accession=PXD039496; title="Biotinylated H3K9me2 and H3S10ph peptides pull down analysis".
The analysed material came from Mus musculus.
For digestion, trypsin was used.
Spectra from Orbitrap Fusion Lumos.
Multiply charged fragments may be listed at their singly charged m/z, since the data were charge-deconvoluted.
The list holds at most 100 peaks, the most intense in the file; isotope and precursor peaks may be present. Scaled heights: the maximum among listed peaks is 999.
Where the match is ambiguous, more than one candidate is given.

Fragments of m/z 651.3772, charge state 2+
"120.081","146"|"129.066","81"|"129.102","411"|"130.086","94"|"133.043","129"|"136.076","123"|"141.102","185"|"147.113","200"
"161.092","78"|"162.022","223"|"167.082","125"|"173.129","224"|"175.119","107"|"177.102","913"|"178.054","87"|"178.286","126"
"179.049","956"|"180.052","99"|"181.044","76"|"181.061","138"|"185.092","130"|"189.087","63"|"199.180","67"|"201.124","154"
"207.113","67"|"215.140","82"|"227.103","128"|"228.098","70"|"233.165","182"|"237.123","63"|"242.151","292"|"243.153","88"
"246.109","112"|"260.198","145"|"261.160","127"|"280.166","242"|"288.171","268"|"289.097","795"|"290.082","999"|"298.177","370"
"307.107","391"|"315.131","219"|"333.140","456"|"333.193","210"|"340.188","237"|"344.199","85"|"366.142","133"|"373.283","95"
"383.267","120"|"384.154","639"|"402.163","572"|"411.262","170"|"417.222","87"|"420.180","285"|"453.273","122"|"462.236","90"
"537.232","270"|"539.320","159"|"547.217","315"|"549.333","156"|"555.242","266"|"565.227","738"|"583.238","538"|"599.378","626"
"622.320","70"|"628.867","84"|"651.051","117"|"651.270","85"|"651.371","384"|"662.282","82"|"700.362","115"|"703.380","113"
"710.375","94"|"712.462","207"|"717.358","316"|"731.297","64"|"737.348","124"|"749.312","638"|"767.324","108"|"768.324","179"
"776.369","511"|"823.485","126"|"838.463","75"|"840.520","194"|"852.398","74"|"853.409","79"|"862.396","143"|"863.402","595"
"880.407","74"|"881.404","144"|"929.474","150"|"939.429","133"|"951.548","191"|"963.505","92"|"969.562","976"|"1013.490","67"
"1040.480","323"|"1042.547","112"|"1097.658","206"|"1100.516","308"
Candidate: (cam)-FKEQLPEILK [probable]
Mods: carbamidomethylation on the N-terminus
Molecular formula: C61H100N14O17
Calculated monoisotopic mass: 1300.7391 Da
Explained intensity: 24%
Backbone bonds with an ion: 8 of 9
Protein: Melanoma-associated antigen B4 (Mageb4, A2A9R3)
Position in protein: 145-154
Taxon: Mus musculus
Observed mass: 1300.740 Da
Residues the ladder does not order: P6-E7
Peak labels: [(147.113, "y1"), (260.198, "y2"), (373.283, "y3"), (599.378, "y5"), (712.462, "y6"), (840.520, "y7"), (969.562, "y8"), (1097.658, "y9"), (549.333, "y9(2+)"), (333.193, "b2"), (462.236, "b3"), (703.380, "b5"), (929.474, "b7"), (129.102, "y1-H2O"), (130.086, "y1-NH3"), (951.548, "y8-H2O"), (177.102, "a1"), (340.188, "int. LPE"), (453.273, "int. LPEI"), (120.081, "imm F")]